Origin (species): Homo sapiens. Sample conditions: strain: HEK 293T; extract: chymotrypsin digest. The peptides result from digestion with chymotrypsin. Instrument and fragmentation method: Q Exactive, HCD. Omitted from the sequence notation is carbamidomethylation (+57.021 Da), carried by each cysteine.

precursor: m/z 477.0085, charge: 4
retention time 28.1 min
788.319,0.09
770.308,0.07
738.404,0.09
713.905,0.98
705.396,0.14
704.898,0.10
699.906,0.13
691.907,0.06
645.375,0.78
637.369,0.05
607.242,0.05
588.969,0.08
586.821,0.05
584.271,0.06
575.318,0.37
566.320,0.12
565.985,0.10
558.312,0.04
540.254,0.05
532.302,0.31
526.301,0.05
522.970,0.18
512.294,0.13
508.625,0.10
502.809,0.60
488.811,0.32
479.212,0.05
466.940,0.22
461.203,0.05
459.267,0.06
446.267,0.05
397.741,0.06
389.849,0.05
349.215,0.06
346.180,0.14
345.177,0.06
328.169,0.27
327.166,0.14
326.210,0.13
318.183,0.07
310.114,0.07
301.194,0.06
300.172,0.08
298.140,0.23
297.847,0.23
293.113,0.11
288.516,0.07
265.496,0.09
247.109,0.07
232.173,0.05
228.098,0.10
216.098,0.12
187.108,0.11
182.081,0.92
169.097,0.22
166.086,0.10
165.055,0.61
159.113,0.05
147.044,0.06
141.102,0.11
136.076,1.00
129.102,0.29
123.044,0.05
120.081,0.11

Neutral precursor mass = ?
Taking the proton mass 1.00728 off the m/z and then multiplying by 4 gives 1904.005 Da.

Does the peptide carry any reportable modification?
No, there is none to report.

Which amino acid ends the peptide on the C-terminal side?
Y = tyrosine.

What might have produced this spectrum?
KRQRQPPLLGDHPAEY
How sure: secure
Competing matches: none found

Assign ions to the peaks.
136.076	Y immonium
713.905	b12++
182.081	y1+
645.375	b11++
502.809	b8++
575.318	b15+++
532.302	b14+++
298.140	int PAE
297.847	b7+++
169.097	int PA
705.396	b12-NH3++
293.113	y2-H2O+
141.102	int PA-CO
508.625	b13+++
704.898	b12-H2O++
265.496	b6+++
788.319	y7+
770.308	y7-H2O+
310.114	int GDH
349.215	b5++
397.741	b6++
479.212	y4+
461.203	y4-H2O+
446.267	b7++

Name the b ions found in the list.
b5, b6, b7, b8, b11, b12, b13, b14 and b15.